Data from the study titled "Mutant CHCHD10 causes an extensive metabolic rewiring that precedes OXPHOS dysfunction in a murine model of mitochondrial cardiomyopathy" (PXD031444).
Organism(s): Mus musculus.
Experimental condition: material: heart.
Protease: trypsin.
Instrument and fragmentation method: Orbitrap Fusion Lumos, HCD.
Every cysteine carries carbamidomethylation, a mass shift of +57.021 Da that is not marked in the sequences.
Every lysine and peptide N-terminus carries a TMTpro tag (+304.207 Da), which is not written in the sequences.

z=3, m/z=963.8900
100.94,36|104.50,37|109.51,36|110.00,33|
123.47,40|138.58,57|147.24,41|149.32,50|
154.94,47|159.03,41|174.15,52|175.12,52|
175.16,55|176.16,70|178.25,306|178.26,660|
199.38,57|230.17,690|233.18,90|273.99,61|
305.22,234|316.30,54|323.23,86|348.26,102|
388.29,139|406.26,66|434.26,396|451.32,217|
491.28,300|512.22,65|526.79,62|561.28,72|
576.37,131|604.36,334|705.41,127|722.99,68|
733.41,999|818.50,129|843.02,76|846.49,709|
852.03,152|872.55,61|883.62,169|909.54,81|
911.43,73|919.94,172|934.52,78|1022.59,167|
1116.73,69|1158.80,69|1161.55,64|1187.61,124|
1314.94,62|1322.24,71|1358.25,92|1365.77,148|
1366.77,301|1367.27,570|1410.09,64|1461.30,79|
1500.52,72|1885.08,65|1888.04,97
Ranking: {"EGLELPEDEEEKKK": "confident, 99%"}
PTMs: only the fixed ones
Theoretical neutral mass: 2888.6489 Da
Precursor error: -0.3 ppm
Intensity explained: 46%
Observed mass: 2888.648 Da
Ion assignments:
100.94,36 "?"|104.50,37 "?"|109.51,36 "?"|110.00,33 "?"|
123.47,40 "?"|138.58,57 "?"|147.24,41 "?"|149.32,50 "?"|
154.94,47 "?"|159.03,41 "?"|174.15,52 "?"|175.12,52 "?"|
175.16,55 "?"|176.16,70 "?"|178.25,306 "?"|178.26,660 "?"|
199.38,57 "?"|230.17,690 "?"|233.18,90 "?"|273.99,61 "?"|
305.22,234 "whole tag"|316.30,54 "?"|323.23,86 "?"|348.26,102 "?"|
388.29,139 "?"|406.26,66 "a1+"|434.26,396 "b1+"|451.32,217 "y1+"|
491.28,300 "b2+"|512.22,65 "?"|526.79,62 "?"|561.28,72 "?"|
576.37,131 "a3+"|604.36,334 "b3+"|705.41,127 "a4+"|722.99,68 "y4++"|
733.41,999 "b4+"|818.50,129 "a5+"|843.02,76 "y6-H2O++"|846.49,709 "b5+"|
852.03,152 "y6++"|872.55,61 "?"|883.62,169 "y2+"|909.54,81 "y7++"|
911.43,73 "?"|919.94,172 "?"|934.52,78 "?"|1022.59,167 "y9++"|
1116.73,69 "?"|1158.80,69 "?"|1161.55,64 "?"|1187.61,124 "b8+"|
1314.94,62 "?"|1322.24,71 "?"|1358.25,92 "?"|1365.77,148 "?"|
1366.77,301 "?"|1367.27,570 "?"|1410.09,64 "?"|1461.30,79 "?"|
1500.52,72 "?"|1885.08,65 "?"|1888.04,97 "?"